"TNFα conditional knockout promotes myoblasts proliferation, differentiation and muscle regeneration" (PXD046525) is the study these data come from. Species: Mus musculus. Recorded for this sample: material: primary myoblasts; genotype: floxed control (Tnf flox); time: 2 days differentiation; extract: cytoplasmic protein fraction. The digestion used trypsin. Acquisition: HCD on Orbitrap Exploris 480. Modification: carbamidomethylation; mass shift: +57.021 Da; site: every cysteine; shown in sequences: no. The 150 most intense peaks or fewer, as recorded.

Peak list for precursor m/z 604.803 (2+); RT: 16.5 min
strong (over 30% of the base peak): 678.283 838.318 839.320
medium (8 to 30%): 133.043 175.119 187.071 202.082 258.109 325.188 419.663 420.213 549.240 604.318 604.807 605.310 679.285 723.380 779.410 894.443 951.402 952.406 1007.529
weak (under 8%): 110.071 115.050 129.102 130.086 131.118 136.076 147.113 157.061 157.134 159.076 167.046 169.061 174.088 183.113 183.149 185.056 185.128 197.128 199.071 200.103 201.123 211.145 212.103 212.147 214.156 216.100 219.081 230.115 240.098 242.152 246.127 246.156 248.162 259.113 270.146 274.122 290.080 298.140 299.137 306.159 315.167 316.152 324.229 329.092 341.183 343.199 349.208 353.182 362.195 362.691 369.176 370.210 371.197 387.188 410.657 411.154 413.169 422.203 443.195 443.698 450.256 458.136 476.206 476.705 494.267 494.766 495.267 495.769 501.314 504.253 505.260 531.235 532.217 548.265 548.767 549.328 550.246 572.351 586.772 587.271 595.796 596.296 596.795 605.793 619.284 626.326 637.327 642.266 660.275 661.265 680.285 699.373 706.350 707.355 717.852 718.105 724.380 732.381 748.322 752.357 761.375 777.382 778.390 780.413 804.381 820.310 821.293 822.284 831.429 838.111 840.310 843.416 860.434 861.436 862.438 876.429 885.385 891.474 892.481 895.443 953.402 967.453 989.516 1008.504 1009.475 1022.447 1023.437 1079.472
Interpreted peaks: {"147.113": "y_1 +K", "248.162": "y_2 +T", "349.208": "y_3 +T", "450.256": "y_4 +T", "549.328": "y_5 +V", "779.410": "y_7 +TE", "894.443": "y_8 +D", "1007.529": "y_9 +L", "202.082": "b_2 +SN", "315.167": "b_3 +L", "531.235": "b_5 +DT", "660.275": "b_6 +E", "129.102": "y_1-H2O", "130.086": "y_1-NH3", "876.429": "y_8-H2O", "989.516": "y_9-H2O", "495.267": "y_9-H2O^2", "185.056": "b_2-NH3", "298.140": "b_3-NH3", "413.169": "b_4-NH3", "642.266": "b_6-H2O", "174.088": "a_2", "595.796": "precursor-H2O^2", "604.807": "precursor^2", "495.769": "y_9-H2O^2 iso1", "596.296": "precursor-H2O^2 iso1", "596.795": "precursor-H2O^2 iso2", "605.310": "precursor^2 iso1", "780.413": "y_7 iso1", "895.443": "y_8 iso1"}
Proposed sequence: SNLDTEVTTTK
Probability correct: 99%
Theoretical neutral mass: 1207.5932 Da
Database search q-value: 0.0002
From protein: Dual E2 ubiquitin-conjugating enzyme/E3 ubiquitin-protein ligase BIRC6 (Birc6, O88738)
Protein positions: 2324-2334
Neutral mass: 1207.591 Da
Further peaks fit a co-eluting peptide: EGALCEENMR (2+, m/z 604.76): y_1 175.119, b_2 187.071, b_3 258.109, y_2 306.159, y_5 678.283, y_6 838.318, y_7 951.402, y_8 1022.447